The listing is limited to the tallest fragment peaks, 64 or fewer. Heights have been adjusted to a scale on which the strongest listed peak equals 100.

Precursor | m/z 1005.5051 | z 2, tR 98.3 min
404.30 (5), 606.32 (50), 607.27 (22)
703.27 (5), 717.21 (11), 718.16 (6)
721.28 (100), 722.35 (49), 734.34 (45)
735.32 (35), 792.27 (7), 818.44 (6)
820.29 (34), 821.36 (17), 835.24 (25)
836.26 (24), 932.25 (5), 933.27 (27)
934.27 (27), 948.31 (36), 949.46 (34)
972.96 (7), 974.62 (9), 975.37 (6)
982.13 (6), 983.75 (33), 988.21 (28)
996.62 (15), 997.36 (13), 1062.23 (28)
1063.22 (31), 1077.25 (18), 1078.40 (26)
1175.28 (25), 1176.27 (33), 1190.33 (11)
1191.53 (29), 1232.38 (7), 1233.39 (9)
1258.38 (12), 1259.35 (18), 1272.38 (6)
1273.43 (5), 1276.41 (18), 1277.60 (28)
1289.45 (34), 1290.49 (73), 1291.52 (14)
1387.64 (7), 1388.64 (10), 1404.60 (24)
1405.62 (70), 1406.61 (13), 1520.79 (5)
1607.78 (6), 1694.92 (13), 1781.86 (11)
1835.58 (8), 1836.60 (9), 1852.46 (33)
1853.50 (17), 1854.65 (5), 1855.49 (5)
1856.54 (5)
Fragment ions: 404.30 -> b2 | 606.32 -> b4 | 607.27 -> b4 isotope | 703.27 -> b5-H2O | 717.21 -> y6-NH3 | 718.16 -> y6-NH3 isotope | 721.28 -> b5 | 722.35 -> b5 isotope | 734.34 -> y6 | 792.27 -> a6 | 820.29 -> b6 | 821.36 -> b6 isotope | 835.24 -> y7 | 933.27 -> b7 | 948.31 -> y8 | 996.62 -> prec-H2O++ | 997.36 -> prec-NH3++ | 1062.23 -> b8 | 1077.25 -> y9 | 1175.28 -> b9 | 1190.33 -> y10 | 1258.38 -> b10-H2O | 1272.38 -> y11-NH3 | 1273.43 -> y11-NH3 isotope | 1276.41 -> b10 | 1289.45 -> y11 | 1387.64 -> y12-NH3 | 1404.60 -> y12 | 1835.58 -> b15 | 1836.60 -> b15 isotope
Best match: [+229.1629]-SSSDDVIELTPSNFNR
P(correct): 0.99
Alternative assignments: none
PTMs: a TMT 6/10/11-plex tag on the N-terminus
Chemical formula: C82[13C]4H137N22[15N]O32
Mass error: +2.6 ppm
Termini: one end was not made by the enzyme
Stretches of unproven order: S1-S2, S3-D4, P11-N15

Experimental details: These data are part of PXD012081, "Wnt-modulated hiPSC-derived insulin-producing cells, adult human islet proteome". Source species: Homo sapiens. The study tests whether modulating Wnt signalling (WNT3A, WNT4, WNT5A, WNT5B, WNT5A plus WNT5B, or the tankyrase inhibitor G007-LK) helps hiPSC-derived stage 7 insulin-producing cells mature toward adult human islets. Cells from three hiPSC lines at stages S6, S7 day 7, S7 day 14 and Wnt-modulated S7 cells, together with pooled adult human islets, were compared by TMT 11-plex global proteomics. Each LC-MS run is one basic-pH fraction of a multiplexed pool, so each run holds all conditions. The sample: run type: fraction series; material: hiPSC-derived pancreatic endocrine cells and adult pancreatic islets (mixed in TMT pool); extract: basic pH reversed-phase peptide fraction. Enzymatic digestion was performed using trypsin. The instrument was Orbitrap Fusion, and the fragmentation method was CID. MS2 resolution: low (0.5 m/z tolerance).